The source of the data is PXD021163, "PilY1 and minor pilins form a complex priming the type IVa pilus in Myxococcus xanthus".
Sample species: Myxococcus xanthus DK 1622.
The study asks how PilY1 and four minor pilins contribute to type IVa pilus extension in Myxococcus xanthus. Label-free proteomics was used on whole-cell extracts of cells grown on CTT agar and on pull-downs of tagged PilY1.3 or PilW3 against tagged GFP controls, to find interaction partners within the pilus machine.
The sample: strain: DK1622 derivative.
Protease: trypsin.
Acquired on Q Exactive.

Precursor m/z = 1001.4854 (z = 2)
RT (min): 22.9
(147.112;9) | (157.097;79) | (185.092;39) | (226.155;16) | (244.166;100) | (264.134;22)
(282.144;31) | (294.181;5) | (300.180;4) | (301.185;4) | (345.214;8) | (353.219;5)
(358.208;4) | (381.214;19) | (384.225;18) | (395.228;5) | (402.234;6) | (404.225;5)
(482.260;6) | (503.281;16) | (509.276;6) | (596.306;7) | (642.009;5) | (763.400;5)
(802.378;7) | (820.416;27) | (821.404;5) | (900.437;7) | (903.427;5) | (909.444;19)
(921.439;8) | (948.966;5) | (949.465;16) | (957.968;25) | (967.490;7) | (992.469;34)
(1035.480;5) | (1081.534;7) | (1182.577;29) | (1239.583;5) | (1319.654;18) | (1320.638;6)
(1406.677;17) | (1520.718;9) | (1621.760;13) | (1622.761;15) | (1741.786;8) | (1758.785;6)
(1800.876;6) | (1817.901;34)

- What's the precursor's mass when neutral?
  2000.956 Da, obtained as 2 × (m/z − 1.00728).

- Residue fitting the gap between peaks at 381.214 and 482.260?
  gap=101.046; residue=threonine (T); residue mass=101.048

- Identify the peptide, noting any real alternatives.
  SPPVTNSHTNFGPYTGTPK
Conf.: confident

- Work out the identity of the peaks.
  y1 147.112, y2 244.166, y3 345.214, y4 402.234, y5 503.281, y7 763.400, y8 820.416, y9 967.490, y10 1081.534, y12 1319.654, y13 1406.677, y14 1520.718, y15 1621.760, y17 1817.901, y17++ 909.444, y18++ 957.968, b2 185.092, b3 282.144, b4 381.214, b5 482.260, b6 596.306, b9 921.439, b10 1035.480, b11 1182.577, b12 1239.583, b17 1758.785, y2-H2O 226.155, y4-H2O 384.225, y9-H2O 949.465, y17-NH3 1800.876, y17-H2O++ 900.437, y18-H2O++ 948.966, b3-H2O 264.134, b8-H2O 802.378, b9-H2O 903.427, b17-NH3 1741.786, a2 157.097, a4 353.219, precursor-H2O++ 992.469, internal PPV 294.181, internal PPVT 395.228, internal PPVTN 509.276, y15 isotope 1622.761